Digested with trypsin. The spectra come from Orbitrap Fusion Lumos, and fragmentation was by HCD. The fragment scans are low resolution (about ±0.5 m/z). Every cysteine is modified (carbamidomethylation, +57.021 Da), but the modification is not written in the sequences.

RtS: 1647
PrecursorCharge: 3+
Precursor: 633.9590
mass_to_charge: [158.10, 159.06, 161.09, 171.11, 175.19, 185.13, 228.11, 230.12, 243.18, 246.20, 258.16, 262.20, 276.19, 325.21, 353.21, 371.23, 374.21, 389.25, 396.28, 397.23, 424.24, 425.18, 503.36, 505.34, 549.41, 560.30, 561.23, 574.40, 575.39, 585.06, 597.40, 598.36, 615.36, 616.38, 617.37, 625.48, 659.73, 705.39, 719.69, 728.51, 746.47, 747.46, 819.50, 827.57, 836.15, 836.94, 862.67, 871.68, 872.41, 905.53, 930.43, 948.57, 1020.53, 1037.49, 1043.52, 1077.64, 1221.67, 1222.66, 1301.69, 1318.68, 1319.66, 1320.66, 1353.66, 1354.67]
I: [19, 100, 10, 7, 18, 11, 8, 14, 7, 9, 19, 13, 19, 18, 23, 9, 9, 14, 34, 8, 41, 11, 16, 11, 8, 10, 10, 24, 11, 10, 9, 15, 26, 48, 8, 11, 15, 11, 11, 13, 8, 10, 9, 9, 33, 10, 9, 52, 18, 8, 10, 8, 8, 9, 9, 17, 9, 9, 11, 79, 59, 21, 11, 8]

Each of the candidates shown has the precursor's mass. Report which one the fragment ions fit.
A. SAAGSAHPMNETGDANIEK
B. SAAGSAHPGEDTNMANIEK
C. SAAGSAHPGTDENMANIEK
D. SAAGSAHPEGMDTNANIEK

C. Matching the b and y ions to the spectrum gives 15 for A, 17 for B, 19 for C and 13 for D.

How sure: 99%
Annotation: 159.06 -> b2; 230.12 -> b3; 243.18 -> y4-H2O^2+; 258.16 -> y2-H2O; 276.19 -> y2; 353.21 -> y6^2+; 371.23 -> y3-H2O; 374.21 -> b5; 389.25 -> y3; 503.36 -> y4; 574.40 -> y5; 575.39 -> y5 iso1; 598.36 -> b13^2+; 659.73 -> y12^2+; 705.39 -> y6; 728.51 -> y13^2+; 747.46 -> b16-H2O^2+; 819.50 -> y7; 836.15 -> y16^2+; 871.68 -> y17^2+; 930.43 -> y8-H2O; 948.57 -> y8; 1221.67 -> y11; 1318.68 -> y12; 1319.66 -> y12 iso1